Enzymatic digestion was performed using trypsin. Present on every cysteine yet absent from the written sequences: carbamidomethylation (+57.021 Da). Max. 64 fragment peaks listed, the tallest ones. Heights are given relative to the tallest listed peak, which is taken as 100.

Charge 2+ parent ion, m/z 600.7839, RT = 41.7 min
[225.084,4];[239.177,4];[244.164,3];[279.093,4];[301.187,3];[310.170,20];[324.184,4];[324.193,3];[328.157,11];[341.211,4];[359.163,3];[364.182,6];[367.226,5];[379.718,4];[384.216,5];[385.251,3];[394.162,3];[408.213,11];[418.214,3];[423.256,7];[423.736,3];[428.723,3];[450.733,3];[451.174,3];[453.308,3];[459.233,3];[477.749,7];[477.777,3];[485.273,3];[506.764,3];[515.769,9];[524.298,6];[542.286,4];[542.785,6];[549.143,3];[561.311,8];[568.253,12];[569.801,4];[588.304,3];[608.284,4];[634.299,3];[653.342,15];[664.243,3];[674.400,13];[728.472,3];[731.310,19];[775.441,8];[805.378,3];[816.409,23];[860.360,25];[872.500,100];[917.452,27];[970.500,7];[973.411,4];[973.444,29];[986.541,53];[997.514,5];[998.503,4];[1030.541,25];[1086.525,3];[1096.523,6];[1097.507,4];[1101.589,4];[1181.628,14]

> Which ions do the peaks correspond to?
| m/z | ion |
|---|---|
| 568.25 | y4 |
| 731.31 | y5 +Y |
| 860.36 | y6 +E |
| 973.44 | y7 +L |
| 1086.53 | y8 +L |
| 324.19 | b3-NH3 |

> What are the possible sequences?
NLLEYCNFK 99%

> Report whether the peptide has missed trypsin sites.
None present.

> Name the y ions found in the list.
y4, y5, y6, y7 and y8.

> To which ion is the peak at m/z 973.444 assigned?
m/z 973.444 = y7; the last 7 residues (LEYCNFK), charge 1+.